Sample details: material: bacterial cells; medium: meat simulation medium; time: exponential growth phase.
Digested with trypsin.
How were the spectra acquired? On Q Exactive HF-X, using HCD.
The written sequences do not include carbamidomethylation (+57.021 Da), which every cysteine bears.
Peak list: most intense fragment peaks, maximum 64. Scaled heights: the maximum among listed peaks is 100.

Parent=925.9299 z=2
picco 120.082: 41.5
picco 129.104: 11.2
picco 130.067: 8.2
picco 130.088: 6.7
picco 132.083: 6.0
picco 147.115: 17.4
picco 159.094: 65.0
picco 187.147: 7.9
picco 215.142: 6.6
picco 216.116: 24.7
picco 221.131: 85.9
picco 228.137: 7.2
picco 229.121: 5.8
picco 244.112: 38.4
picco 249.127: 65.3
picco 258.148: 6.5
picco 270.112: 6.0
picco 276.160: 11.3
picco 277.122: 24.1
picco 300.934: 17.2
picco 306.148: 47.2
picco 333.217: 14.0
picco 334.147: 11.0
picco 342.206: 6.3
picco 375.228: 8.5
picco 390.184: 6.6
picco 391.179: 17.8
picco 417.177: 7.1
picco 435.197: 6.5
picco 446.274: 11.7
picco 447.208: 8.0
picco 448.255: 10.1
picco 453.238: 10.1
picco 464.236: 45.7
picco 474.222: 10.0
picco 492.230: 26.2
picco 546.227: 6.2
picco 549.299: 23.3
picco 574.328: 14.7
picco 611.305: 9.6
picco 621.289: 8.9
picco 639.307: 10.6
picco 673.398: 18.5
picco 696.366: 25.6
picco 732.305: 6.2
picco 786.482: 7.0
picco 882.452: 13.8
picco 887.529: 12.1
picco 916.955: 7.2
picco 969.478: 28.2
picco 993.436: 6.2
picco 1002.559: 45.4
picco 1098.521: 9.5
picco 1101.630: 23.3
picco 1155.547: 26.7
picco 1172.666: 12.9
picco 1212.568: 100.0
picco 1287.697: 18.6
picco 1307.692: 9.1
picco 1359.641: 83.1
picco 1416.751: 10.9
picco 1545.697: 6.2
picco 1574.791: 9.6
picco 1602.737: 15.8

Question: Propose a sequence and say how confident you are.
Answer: TFGWFGGESWFTDSVK
P(correct): 0.90
Next best: none

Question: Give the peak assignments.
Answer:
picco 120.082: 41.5 [imm. F]
picco 129.104: 11.2 [y1-18]
picco 130.067: 8.2 [unknown]
picco 130.088: 6.7 [y1-17]
picco 132.083: 6.0 [unknown]
picco 147.115: 17.4 [y1]
picco 159.094: 65.0 [imm. W]
picco 187.147: 7.9 [unknown]
picco 215.142: 6.6 [unknown]
picco 216.116: 24.7 [int. GW-28]
picco 221.131: 85.9 [a2]
picco 228.137: 7.2 [unknown]
picco 229.121: 5.8 [unknown]
picco 244.112: 38.4 [int. GW]
picco 249.127: 65.3 [b2]
picco 258.148: 6.5 [unknown]
picco 270.112: 6.0 [unknown]
picco 276.160: 11.3 [unknown]
picco 277.122: 24.1 [unknown]
picco 300.934: 17.2 [unknown]
picco 306.148: 47.2 [b3]
picco 333.217: 14.0 [y3]
picco 334.147: 11.0 [unknown]
picco 342.206: 6.3 [unknown]
picco 375.228: 8.5 [unknown]
picco 390.184: 6.6 [unknown]
picco 391.179: 17.8 [int. FGW]
picco 417.177: 7.1 [unknown]
picco 435.197: 6.5 [unknown]
picco 446.274: 11.7 [unknown]
picco 447.208: 8.0 [unknown]
picco 448.255: 10.1 [unknown]
picco 453.238: 10.1 [unknown]
picco 464.236: 45.7 [a4]
picco 474.222: 10.0 [b4-18]
picco 492.230: 26.2 [b4]
picco 546.227: 6.2 [unknown]
picco 549.299: 23.3 [y5]
picco 574.328: 14.7 [unknown]
picco 611.305: 9.6 [a5]
picco 621.289: 8.9 [b5-18]
picco 639.307: 10.6 [b5]
picco 673.398: 18.5 [unknown]
picco 696.366: 25.6 [y6]
picco 732.305: 6.2 [unknown]
picco 786.482: 7.0 [unknown]
picco 882.452: 13.8 [y7]
picco 887.529: 12.1 [unknown]
picco 916.955: 7.2 [unknown]
picco 969.478: 28.2 [y8]
picco 993.436: 6.2 [unknown]
picco 1002.559: 45.4 [unknown]
picco 1098.521: 9.5 [y9]
picco 1101.630: 23.3 [unknown]
picco 1155.547: 26.7 [y10]
picco 1172.666: 12.9 [unknown]
picco 1212.568: 100.0 [y11]
picco 1287.697: 18.6 [unknown]
picco 1307.692: 9.1 [unknown]
picco 1359.641: 83.1 [y12]
picco 1416.751: 10.9 [unknown]
picco 1545.697: 6.2 [unknown]
picco 1574.791: 9.6 [unknown]
picco 1602.737: 15.8 [y14]
Further peaks fit a co-eluting peptide: FEGTEDAVDTIVQAVEK, 2+, precursor 925.97. Ions: 276.160 y2; 277.122 b2; 375.228 y3; 574.328 y5; 673.398 y6; 786.482 y7; 887.529 y8; 1002.559 y9; 1101.630 y10; 1172.666 y11; 1287.697 y12